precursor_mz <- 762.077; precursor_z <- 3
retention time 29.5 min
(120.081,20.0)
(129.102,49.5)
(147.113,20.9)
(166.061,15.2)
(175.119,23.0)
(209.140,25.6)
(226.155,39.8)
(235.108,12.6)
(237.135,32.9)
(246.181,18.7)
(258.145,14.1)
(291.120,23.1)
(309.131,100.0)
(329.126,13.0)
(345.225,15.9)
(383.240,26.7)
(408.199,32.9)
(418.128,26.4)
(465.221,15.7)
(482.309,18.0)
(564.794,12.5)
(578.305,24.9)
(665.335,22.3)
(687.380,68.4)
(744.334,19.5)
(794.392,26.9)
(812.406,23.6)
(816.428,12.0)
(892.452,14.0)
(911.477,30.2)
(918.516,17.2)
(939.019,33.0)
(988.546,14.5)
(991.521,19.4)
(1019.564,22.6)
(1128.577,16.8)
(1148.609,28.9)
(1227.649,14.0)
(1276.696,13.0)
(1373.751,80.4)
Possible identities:
  NGHVGISFVPKETGEHLVHVK (99%)
Modified residues: none
Matched intensity: 81%
Observed mass: 2283.209 Da
Residues whose order the peaks leave open: N1-H3, G14-L17
Peak labels:
(120.081,20.0) = imm. F
(129.102,49.5) = y1-H2O
(147.113,20.9) = y1
(166.061,15.2) = ?
(175.119,23.0) = ?
(209.140,25.6) = HV-CO internal
(226.155,39.8) = PK internal
(235.108,12.6) = SF internal
(237.135,32.9) = HV internal
(246.181,18.7) = y2
(258.145,14.1) = KE internal
(291.120,23.1) = b3-H2O
(309.131,100.0) = b3
(329.126,13.0) = ?
(345.225,15.9) = ?
(383.240,26.7) = y3
(408.199,32.9) = b4
(418.128,26.4) = ?
(465.221,15.7) = b5
(482.309,18.0) = y4
(564.794,12.5) = ?
(578.305,24.9) = b6
(665.335,22.3) = b7
(687.380,68.4) = y12²⁺
(744.334,19.5) = ?
(794.392,26.9) = b8-H2O
(812.406,23.6) = b8
(816.428,12.0) = ?
(892.452,14.0) = ?
(911.477,30.2) = b9
(918.516,17.2) = y8
(939.019,33.0) = y17²⁺
(988.546,14.5) = y18²⁺
(991.521,19.4) = ?
(1019.564,22.6) = y9
(1128.577,16.8) = ?
(1148.609,28.9) = y10
(1227.649,14.0) = ?
(1276.696,13.0) = y11
(1373.751,80.4) = y12

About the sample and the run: The sample analysed here came from Homo sapiens. The sample: clinical group: histologically normal; time: adult; material: natural killer cells; extract: basic reversed-phase peptide fractionation; method: basic reversed-phase fractionation, LTQ Orbitrap Elite; fraction: 02. Cleaved with trypsin. Tandem mass spectra were obtained by HCD.